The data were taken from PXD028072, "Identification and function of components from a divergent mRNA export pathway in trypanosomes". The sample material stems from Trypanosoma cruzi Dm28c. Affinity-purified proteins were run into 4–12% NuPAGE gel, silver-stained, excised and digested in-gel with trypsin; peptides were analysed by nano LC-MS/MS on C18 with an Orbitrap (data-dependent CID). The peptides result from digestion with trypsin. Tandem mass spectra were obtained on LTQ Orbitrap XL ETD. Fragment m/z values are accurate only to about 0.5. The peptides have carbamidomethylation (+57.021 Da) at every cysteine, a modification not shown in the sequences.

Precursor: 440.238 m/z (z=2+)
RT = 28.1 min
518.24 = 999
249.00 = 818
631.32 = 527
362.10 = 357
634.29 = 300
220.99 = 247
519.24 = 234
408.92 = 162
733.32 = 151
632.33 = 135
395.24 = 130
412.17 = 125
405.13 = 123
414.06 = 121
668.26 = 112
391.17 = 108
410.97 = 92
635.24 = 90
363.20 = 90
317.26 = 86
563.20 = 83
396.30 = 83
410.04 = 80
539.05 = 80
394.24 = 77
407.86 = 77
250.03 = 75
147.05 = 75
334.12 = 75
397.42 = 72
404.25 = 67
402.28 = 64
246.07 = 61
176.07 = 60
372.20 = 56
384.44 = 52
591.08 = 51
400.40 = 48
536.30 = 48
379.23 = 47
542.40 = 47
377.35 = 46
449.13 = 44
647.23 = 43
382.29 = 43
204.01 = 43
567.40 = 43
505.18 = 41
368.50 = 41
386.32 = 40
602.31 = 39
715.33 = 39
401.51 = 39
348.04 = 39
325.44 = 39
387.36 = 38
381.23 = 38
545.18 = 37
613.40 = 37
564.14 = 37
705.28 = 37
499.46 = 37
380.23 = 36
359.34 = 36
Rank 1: (-17.03)-QHLSNAVK
How sure: 99%
PTMs: cyclisation to pyroglutamate on the N-terminus
Intensity explained: 62%
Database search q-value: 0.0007
From protein: Alcohol dehydrogenase 4 (TCDM_02375, V5BRQ8)
Measured neutral mass: 878.461 Da
Annotation:
y5	518.24
b2	249.00
y6	631.32
b3	362.10
b6	634.29
a2	220.99
y5 M+1	519.24
b7	733.32
y6 M+1	632.33
b6 M+1	635.24
b3 M+1	363.20
y3	317.26
b5	563.20
y1	147.05
a3	334.12
y2	246.07
b4	449.13
b7-H2O	715.33
b5-H2O	545.18
y6-H2O	613.40
b5 M+1	564.14
a7	705.28